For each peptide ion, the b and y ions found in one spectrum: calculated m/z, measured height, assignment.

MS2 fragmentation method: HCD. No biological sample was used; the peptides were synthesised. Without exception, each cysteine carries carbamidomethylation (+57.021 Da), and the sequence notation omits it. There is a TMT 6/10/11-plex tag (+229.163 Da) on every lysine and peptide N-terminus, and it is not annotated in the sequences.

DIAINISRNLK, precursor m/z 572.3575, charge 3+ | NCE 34
345.20 64 b1
376.28 100 y1
380.26 2 y4²⁺
423.77 6 y5²⁺
458.28 22 b2
480.31 8 y6²⁺
489.36 30 y2
529.32 58 b3
537.34 10 y7²⁺
556.83 32 b8²⁺
593.88 10 y8²⁺
603.40 48 y3
613.86 16 b9²⁺
629.40 28 y9²⁺
642.40 34 b4
670.40 12 b10²⁺
685.94 64 y10²⁺
756.45 54 b5
846.54 4 y5
869.53 8 b6
956.56 4 b7

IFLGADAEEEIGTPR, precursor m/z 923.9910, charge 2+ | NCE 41
175.12 21 y1
272.17 38 y2
343.25 100 b1
373.22 5 y3
430.24 13 y4
490.32 74 b2
543.32 32 y5
603.41 28 b3
660.43 23 b4
672.37 19 y6
731.47 13 b5
801.41 18 y7
846.49 45 b6
917.53 15 b7
930.45 5 y8
1001.49 58 y9
1046.57 15 b8
1116.52 6 y10
1175.61 12 b9
1187.55 4 y11
1244.58 21 y12
1304.66 9 b10
1357.66 11 y13
1474.76 2 b12
1504.73 16 y14

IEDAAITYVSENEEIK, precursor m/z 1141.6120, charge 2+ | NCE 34
343.25 30 b1
376.28 68 y1
472.30 24 b2
489.36 35 y2
587.32 100 b3
618.40 23 y3
658.36 37 b4
729.40 73 b5
747.45 14 y4
842.48 58 b6
861.49 18 y5
943.53 28 b7
990.53 8 y6
1077.56 37 y7
1106.59 16 b8
1176.63 18 y8
1205.66 23 b9
1292.69 5 b10
1339.69 15 y9
1421.74 4 b11
1440.74 27 y10
1535.78 3 b12
1553.83 9 y11
1624.86 6 y12
1664.82 3 b13
1695.90 10 y13
1793.86 4 b14
1810.93 2 y14
1906.95 2 b15
1939.97 3 y15

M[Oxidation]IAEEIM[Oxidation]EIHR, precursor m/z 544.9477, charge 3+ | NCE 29
175.12 26 y1
213.13 3 y3²⁺
277.66 2 y4²⁺
312.18 30 y2
351.17 22 y5²⁺
377.21 10 b1
407.72 29 y6²⁺
425.26 22 y3
472.24 8 y7²⁺
490.29 34 b2
536.76 3 y8²⁺
554.30 57 y4
561.33 33 b3
690.37 47 b4
701.34 77 y5
729.86 5 b10²⁺
814.42 18 y6
819.41 100 b5
932.50 22 b6
943.47 9 y7
1072.51 7 y8
1079.53 2 b7
1208.57 4 b8
1321.66 1 b9

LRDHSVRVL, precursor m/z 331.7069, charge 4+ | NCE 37
132.10 7 y1
231.17 6 y2
250.18 26 b2²⁺
251.15 7 b4³⁺
280.16 2 b5³⁺
307.69 100 b3²⁺
343.25 12 b1
355.72 1 y6²⁺
365.22 6 b7³⁺
376.22 23 b4²⁺
387.27 47 y3
398.24 1 b8³⁺
419.74 11 b5²⁺
469.27 5 b6²⁺
486.34 24 y4
491.28 1 y8²⁺
499.36 2 b2
573.37 17 y5
614.38 6 b3

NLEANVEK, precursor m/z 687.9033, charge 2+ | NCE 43
344.21 100 b1
376.28 53 y1
457.30 36 b2
505.32 30 y2
586.34 61 b3
604.39 15 y3
657.38 29 b4
718.43 13 y4
771.42 40 b5
789.47 18 y5
870.49 9 b6
918.51 7 y6
999.53 5 b7
1031.59 4 y7

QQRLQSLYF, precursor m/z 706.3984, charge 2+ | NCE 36
166.09 17 y1
329.15 42 y2
358.23 20 b1
378.24 5 b4²⁺
442.27 34 b5²⁺
485.79 100 b6²⁺
486.29 48 b2
542.33 90 b7²⁺
623.86 75 b8²⁺
642.39 13 b3
755.47 8 b4
883.53 13 b5
970.56 30 b6
1054.57 31 y8
1083.65 36 b7
1246.71 7 b8

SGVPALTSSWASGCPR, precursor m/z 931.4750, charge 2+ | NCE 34
175.12 5 y1
272.17 7 y2
317.20 13 b1
374.22 44 b2
432.20 2 y3
473.29 100 b3
489.22 4 y4
576.26 5 y5
641.38 11 b5
647.29 4 y6
754.47 10 b6
833.37 5 y7
855.51 6 b7
920.40 4 y8
942.55 2 b8
1007.44 8 y9
1029.58 4 b9
1108.48 10 y10
1215.66 2 b10
1221.57 4 y11
1286.69 2 b11
1292.61 3 y12
1389.66 42 y13

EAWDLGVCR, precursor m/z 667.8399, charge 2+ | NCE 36
175.12 29 y1
335.15 6 y2
359.21 24 b1
430.25 21 b2
491.24 9 y4
604.32 100 y5
616.33 9 b3
719.35 4 y6
731.36 88 b4
844.44 13 b5
901.46 44 b6
905.43 8 y7
976.47 25 y8
1000.53 16 b7
1160.56 10 b8

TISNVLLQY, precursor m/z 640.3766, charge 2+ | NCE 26
182.08 2 y1
310.14 18 y2
423.22 5 y3
444.30 1 b2
531.33 1 b3
536.31 1 y4
645.38 21 b4
744.45 75 b5
857.53 100 b6
970.61 65 b7
1098.67 3 b8